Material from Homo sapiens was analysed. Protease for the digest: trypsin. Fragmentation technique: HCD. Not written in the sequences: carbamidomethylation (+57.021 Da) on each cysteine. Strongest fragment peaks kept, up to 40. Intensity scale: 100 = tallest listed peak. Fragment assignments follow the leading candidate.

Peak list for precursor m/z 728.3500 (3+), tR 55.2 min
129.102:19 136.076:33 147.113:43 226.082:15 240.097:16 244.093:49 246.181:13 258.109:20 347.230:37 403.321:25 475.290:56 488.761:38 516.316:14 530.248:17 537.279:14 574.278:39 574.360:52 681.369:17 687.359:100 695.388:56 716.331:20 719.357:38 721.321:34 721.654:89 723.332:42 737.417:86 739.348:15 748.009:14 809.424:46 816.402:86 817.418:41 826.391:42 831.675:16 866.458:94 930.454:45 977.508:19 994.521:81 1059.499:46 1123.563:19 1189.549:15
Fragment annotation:
147.113,y1+
246.181,y2+
347.230,y3+
475.290,y4+
574.360,y5+
737.417,y6+
866.458,y7+
994.521,y8+
1123.563,y9+
129.102,y1-H2O+
977.508,y8-NH3+
488.761,y8-H2O++
739.348,y12-H2O++
136.076,imm(Y)
Rank 1: [+42.0106]-QAWFIENEEQEYVQTVK
Chance of being right: 90%
Modifications: acetylation on the N-terminus; Formula: C99H143N23O33; Intensity explained: 39%; Bond coverage: 9 of 16; Source protein: Annexin A1 (ANXA1, P04083); Taxon: Homo sapiens; Precursor neutral mass: 2182.028 Da